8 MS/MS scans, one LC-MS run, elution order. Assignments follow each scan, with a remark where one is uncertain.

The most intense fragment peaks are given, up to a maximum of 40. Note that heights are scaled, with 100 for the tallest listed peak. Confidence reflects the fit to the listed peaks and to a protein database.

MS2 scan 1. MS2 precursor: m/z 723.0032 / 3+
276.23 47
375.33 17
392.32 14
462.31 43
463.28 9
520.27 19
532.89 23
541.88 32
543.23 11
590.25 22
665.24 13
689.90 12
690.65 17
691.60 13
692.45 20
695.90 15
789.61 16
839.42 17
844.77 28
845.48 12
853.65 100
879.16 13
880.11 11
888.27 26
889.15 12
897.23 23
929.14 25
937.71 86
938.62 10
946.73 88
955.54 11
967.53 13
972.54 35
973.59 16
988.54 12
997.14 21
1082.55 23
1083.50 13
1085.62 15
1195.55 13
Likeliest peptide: [+304.2054]-SQGDM[+15.9949]QDLNGN[-17.0265]NQSVTR
Match confidence: doubtful, 25%
Close rivals: [+304.2054]-SQGDM[+15.9949]QDLNGNN[-17.0265]QSVTR (doubtful, 25%); [+304.2054]-SQGDM[+15.9949]QDLN[-17.0265]GNNQSVTR (doubtful, 25%); something unlisted (doubtful, 25%)
The peaks do not settle the modification site.
Neutral mass: 2165.988 Da
Explained peaks for the leading candidate: 853.65 = b13++, 946.73 = b15++, 937.71 = b15-H2O++, 276.23 = y2, 462.31 = y4, 972.54 = y9, 541.88 = b7++, 897.23 = b14++, 1082.55 = b7, 590.25 = y5, 997.14 = b16++, 692.45 = b4, 520.27 = b2, 839.42 = b5, 375.33 = y3, 973.59 = y9 13C, 789.61 = b12++, 1085.62 = y10, 392.32 = b1, 1083.50 = b7 13C, 967.53 = b6, 1195.55 = b8, 955.54 = y9-NH3, 543.23 = y10++, 463.28 = y4 13C

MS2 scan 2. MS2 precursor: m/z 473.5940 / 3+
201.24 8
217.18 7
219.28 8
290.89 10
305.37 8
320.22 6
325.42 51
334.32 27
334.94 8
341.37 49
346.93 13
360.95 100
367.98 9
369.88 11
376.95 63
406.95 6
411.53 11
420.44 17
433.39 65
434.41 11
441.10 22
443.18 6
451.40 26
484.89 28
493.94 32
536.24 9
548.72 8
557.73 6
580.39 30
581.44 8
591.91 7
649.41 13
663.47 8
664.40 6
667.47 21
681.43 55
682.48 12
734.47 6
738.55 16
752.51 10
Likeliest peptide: [+304.2054]-QFSAN[+0.9840]DK[+304.2054]
Match confidence: fairly confident, 90%
PTMs: an iTRAQ 8-plex tag on the N-terminus, deamidation on N5 and an iTRAQ 8-plex tag on K7
Chemical formula: C48[13C]14H99N15[15N]2O20
Neutral mass: 1417.760 Da
Order not fixed by the main ion series: N5-D6
Explained peaks: 360.95 = b4-H2O++, 433.39 = b1, 376.95 = y4++, 681.43 = y3, 341.37 = y3++, 493.94 = y6++, 580.39 = b2, 484.89 = b6++ or y6-H2O++, 334.32 = b3++, 451.40 = y1, 667.47 = b3, 420.44 = y5++, 738.55 = b4, 649.41 = b3-H2O, 682.48 = y3 13C, 369.88 = b4++, 290.89 = b2++, 752.51 = y4, 367.98 = y4-H2O++, 581.44 = b2 13C, 663.47 = y3-H2O, 734.47 = y4-H2O

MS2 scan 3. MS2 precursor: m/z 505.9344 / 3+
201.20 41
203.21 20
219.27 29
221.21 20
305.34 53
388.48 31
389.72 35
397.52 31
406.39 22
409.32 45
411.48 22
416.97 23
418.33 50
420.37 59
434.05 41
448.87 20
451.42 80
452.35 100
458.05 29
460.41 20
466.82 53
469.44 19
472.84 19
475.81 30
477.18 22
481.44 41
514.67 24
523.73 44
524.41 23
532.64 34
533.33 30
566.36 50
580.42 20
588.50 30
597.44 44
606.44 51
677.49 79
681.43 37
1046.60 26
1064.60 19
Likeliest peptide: [+304.2054]-FNDGTD[-18.0106]EK[+304.2054]
Match confidence: leaning, 75%
Close rivals: [+304.2054]-FNDGT[-18.0106]DEK[+304.2054] (doubtful, 10%); something unlisted (doubtful, 15%)
The peaks do not settle the modification site.
Neutral mass: 1514.781 Da
Explained peaks for the leading candidate: 452.35 = b1, 451.42 = y1, 677.49 = y3, 420.37 = b5++, 566.36 = b2, 418.33 = y5++, 681.43 = b3, 389.72 = y4++, 475.81 = y6++, 1046.60 = y7-H2O, 411.48 = b5-H2O++, 580.42 = y2, 1064.60 = y7

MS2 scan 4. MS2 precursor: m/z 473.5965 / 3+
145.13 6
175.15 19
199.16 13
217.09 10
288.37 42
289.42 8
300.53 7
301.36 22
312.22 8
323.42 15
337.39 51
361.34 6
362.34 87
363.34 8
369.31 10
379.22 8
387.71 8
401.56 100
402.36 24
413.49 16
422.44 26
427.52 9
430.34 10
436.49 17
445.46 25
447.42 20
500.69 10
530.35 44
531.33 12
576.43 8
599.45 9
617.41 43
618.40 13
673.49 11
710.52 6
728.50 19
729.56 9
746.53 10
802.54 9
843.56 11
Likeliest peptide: [+304.2054]-GLTD[-18.0106]ESEILR
Match confidence: leaning, 75%
Close rivals: [+304.2054]-GLTDE[-18.0106]SEILR (doubtful, 5%); [+304.2054]-GLT[-18.0106]DESEILR (doubtful, 5%)
The peaks do not settle the modification site.
Neutral mass: 1417.768 Da
Explained peaks for the leading candidate: 401.56 = y3, 362.34 = b1, 337.39 = b4++, 530.35 = y4, 617.41 = y5, 288.37 = y2, 422.44 = y7++, 445.46 = b6++, 402.36 = y3 13C, 447.42 = a2, 175.15 = y1, 436.49 = b6-H2O++, 413.49 = y7-H2O++, 618.40 = y5 13C, 531.33 = y4 13C, 843.56 = y7, 673.49 = b4, 746.53 = y6, 802.54 = b5, 576.43 = b3, 363.34 = b1 13C, 300.53 = y5-H2O++

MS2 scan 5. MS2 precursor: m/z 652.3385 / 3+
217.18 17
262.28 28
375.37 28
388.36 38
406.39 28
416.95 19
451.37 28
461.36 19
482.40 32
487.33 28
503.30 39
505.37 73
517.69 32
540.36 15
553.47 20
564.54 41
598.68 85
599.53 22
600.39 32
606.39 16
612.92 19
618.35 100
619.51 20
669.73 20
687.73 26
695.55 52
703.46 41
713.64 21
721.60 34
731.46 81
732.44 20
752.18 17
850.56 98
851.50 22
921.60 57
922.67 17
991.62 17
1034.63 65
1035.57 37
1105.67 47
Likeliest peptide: [+304.2054]-TVESEAAS[-18.0106]YLDQISR
Match confidence: leaning, 75%
Close rivals: something unlisted (doubtful, 25%)
Neutral mass: 1953.994 Da
Explained peaks: 618.35 = y5, 850.56 = b5, 731.46 = y6, 505.37 = b2, 1034.63 = y9, 921.60 = b6, 1105.67 = y10, 703.46 = b4-H2O, 503.30 = y4, 1035.57 = y9 13C, 721.60 = b4, 517.69 = y9++, 482.40 = y8++, 262.28 = y2, 375.37 = y3, 487.33 = b2-H2O, 406.39 = b1, 851.50 = b5 13C, 669.73 = b10++, 553.47 = y10++, 732.44 = y6 13C, 619.51 = y5 13C, 612.92 = b9++, 461.36 = b6++, 922.67 = b6 13C, 606.39 = a3

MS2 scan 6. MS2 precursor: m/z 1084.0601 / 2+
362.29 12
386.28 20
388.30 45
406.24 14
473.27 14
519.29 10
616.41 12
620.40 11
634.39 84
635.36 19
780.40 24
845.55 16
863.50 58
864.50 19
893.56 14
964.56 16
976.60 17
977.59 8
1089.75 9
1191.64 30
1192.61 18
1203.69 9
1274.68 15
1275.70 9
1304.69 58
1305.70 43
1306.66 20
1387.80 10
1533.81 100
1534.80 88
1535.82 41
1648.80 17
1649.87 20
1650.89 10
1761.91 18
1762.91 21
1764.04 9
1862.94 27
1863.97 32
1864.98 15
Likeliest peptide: [+304.2054]-TLDGGDIINALC[+57.0215]FSPNR
Match confidence: confident, 99%
PTMs: an iTRAQ 8-plex tag on the N-terminus and carbamidomethylation on C12
Chemical formula: C86[13C]7H151N26[15N]O30S
Neutral mass: 2166.106 Da
Order not fixed by the main ion series: G4-D6, P15-R17
Explained peaks: 1533.81 = y14, 1534.80 = y14 13C, 634.39 = b3, 1304.69 = y11, 863.50 = b6, 1305.70 = y11 13C, 1191.64 = y10, 780.40 = y6, 1762.91 = y16 13C, 1649.87 = y15 13C, 386.28 = y3, 864.50 = b6 13C, 635.36 = b3 13C, 1761.91 = y16, 1192.61 = y10 13C, 1648.80 = y15, 976.60 = b7, 964.56 = y8, 845.55 = b6-H2O, 1274.68 = b10, 406.24 = b1, 473.27 = y4, 893.56 = y7, 616.41 = b3-H2O, 620.40 = y5, 1387.80 = b11, 519.29 = b2, 1203.69 = b9, 1275.70 = b10 13C, 1089.75 = b8, 977.59 = b7 13C

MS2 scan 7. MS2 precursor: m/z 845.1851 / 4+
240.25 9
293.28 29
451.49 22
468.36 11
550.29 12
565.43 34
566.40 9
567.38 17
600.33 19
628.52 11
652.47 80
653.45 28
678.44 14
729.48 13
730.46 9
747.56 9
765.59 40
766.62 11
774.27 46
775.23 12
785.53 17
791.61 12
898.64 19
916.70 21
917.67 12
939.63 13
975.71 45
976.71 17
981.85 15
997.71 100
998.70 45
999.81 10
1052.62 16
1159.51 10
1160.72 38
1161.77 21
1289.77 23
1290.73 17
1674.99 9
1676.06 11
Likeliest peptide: [+304.2054]-YVW[+31.9898]LVYEQEQPLNC[+57.0215]DEPILSNK[+304.2054]
Match confidence: fairly confident, 90%
PTMs: an iTRAQ 8-plex tag on the N-terminus, dioxidation on W3, carbamidomethylation on C14 and an iTRAQ 8-plex tag on K22
Chemical formula: C138[13C]14H233N35[15N]2O47S
Neutral mass: 3376.711 Da
Order not fixed by the main ion series: Q8-E9, P11-E16, P17-I18
Explained peaks: 997.71 = b5, 652.47 = y3, 774.27 = b9++, 998.70 = b5 13C, 975.71 = y6, 765.59 = y4, 1160.72 = b6, 565.43 = y2, 653.45 = y3 13C, 1289.77 = b7, 451.49 = y1, 1161.77 = b6 13C, 916.70 = y13++, 898.64 = b4, 785.53 = b3, 567.38 = b2, 1290.73 = b7 13C, 976.71 = y6 13C, 468.36 = b1, 766.62 = y4 13C, 1676.06 = b10 13C, 1674.99 = b10, 747.56 = y4-H2O or y10++, 566.40 = y2 13C

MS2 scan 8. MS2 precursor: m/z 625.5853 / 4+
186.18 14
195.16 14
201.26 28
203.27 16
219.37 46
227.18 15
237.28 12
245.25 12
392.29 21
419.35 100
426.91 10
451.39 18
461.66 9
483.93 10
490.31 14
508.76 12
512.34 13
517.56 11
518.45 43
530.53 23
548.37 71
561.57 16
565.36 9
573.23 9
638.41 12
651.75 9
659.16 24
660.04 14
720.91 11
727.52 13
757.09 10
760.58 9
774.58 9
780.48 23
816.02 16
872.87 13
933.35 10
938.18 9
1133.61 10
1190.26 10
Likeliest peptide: none found
Neutral mass: 2498.312 Da

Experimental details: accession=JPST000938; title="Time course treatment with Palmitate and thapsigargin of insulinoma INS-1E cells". Source organism: Rattus rattus. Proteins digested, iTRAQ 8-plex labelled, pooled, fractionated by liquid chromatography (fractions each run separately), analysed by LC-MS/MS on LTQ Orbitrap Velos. Sample details: material: INS-1E insulinoma cells; strain: INS-1E. Proteins were cut into peptides with trypsin. The peptide ions were fragmented by CID; the mass spectrometer was LTQ Orbitrap Velos. Fragment m/z values are accurate only to about 0.5.